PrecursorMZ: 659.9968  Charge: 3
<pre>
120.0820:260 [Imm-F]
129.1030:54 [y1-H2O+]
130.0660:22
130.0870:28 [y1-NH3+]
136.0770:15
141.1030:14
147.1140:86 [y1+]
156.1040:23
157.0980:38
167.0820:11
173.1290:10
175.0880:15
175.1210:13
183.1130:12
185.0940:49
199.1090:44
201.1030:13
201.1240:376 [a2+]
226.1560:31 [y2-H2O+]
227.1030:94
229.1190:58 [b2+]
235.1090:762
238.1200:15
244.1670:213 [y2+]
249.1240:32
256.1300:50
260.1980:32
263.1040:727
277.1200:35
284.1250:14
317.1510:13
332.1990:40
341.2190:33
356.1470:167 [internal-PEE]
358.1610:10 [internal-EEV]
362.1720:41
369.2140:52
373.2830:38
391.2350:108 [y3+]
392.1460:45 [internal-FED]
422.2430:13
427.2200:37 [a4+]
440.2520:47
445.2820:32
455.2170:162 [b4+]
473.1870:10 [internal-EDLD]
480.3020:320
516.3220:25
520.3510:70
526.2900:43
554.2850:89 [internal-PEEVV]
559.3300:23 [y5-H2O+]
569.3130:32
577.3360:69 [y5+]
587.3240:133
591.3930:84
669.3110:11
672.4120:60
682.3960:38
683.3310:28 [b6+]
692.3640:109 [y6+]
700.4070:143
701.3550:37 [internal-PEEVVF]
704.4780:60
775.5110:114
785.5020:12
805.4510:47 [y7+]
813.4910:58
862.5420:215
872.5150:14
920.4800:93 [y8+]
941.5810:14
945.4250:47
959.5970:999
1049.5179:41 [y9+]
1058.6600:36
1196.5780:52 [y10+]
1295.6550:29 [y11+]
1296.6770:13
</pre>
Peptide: DIPEEVVFEDLDSVFPK [0.98]
Calculated mass: 1976.9619 Da; Precursor mass error: +3.4 ppm; Matched intensity: 32%; Bond coverage: 12 of 16; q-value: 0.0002; Neutral mass: 1976.969 Da; Stretches of unproven order: D1-I2, P3-E4, E5-V6, S13-V14

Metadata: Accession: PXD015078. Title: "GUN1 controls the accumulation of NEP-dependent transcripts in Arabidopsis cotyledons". Sample from Arabidopsis thaliana. Protein digestion was performed with trypsin. Recorded on Q Exactive.